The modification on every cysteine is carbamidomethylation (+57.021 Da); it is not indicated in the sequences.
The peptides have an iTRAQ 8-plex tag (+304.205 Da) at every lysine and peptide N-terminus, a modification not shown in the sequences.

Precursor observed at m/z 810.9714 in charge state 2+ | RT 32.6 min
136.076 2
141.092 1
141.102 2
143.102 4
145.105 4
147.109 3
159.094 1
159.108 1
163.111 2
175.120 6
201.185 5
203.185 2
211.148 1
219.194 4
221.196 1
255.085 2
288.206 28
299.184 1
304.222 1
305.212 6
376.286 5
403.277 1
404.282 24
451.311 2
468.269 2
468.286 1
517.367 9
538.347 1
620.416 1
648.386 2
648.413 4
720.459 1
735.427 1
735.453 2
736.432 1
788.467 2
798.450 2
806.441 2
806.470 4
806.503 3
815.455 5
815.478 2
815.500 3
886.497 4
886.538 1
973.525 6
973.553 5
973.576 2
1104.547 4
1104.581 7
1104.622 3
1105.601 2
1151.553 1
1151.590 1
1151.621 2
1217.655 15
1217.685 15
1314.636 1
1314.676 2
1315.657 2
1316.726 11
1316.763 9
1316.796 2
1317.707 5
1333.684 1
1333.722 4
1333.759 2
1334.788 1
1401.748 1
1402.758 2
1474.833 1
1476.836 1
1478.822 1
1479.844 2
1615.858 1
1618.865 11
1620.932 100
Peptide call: VLMSAPLTTDLR
Conf.: very high, 99%
Other contenders: none found
Protein: Putative L24 ribosomal protein (Ahy_Scaffold1g107000, B4UWB3) | Organism: Arachis hypogaea
Fragment matches: y1 at 175.120, y2 at 288.206, whole tag at 305.212, a1 at 376.286, b1 at 404.282, b2 at 517.367, a3 at 620.416, b3 at 648.413, b4 at 735.427, b5-H2O at 788.467, y7-NH3 at 798.450, b5 at 806.470, y7 at 815.455, y8 at 886.497, y9 at 973.525, y10 at 1104.581, y11 at 1217.655, b10 at 1333.722, parent at 1620.932

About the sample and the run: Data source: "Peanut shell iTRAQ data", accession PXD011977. In terms of species, the sample is from Arachis hypogaea. Sample details: run type: fraction series; material: shell; extract: high-pH reversed-phase peptide fraction; itraq channels: mixed treatment conditions. The protein sample was treated with trypsin for digestion. Tandem mass spectra were obtained on TripleTOF 5600.